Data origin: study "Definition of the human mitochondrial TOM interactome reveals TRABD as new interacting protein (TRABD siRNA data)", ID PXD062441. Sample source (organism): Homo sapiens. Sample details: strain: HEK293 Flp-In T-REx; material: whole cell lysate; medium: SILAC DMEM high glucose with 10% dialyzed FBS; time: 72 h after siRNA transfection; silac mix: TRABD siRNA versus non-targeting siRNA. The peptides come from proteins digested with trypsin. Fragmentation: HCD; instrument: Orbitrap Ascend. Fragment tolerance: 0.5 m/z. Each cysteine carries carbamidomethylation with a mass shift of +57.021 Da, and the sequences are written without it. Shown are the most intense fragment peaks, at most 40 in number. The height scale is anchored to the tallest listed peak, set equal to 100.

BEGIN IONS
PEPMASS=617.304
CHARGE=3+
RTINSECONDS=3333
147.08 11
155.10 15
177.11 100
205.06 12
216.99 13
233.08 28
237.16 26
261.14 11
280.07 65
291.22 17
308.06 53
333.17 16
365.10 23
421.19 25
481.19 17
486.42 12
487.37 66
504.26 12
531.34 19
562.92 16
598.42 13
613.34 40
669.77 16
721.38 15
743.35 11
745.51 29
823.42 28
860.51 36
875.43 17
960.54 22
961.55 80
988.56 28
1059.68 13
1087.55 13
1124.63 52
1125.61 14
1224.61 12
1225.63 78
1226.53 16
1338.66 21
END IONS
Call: GFCFITYTDEEPVK[Label:13C(6)15N(2)]K[Label:13C(6)15N(2)] (prob. 99%)
Modified residues: a heavy SILAC label on K14 and a heavy SILAC label on K15
Molecular formula: C72[13C]12H124N14[15N]4O26S
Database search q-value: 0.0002
From protein: Heterogeneous nuclear ribonucleoprotein D-like (HNRNPDL, O14979)
Protein's organism: Homo sapiens
Precursor neutral mass: 1848.890 Da
Interpreted peaks:
155.10 y(1)
177.11 a(2)
205.06 b(2)
291.22 y(2)
365.10 b(3)
481.19 y(8) 2+
487.37 y(4)
562.92 y(9) 2+
598.42 y(5)-H2O or y(14) 3+
613.34 y(10) 2+
669.77 y(11) 2+
743.35 y(12) 2+
745.51 y(6)
823.42 y(13) 2+
860.51 y(7)
961.55 y(8)
1087.55 b(9)-H2O
1124.63 y(9)
1125.61 y(9) isotope
1225.63 y(10)
1226.53 y(10) isotope
1338.66 y(11)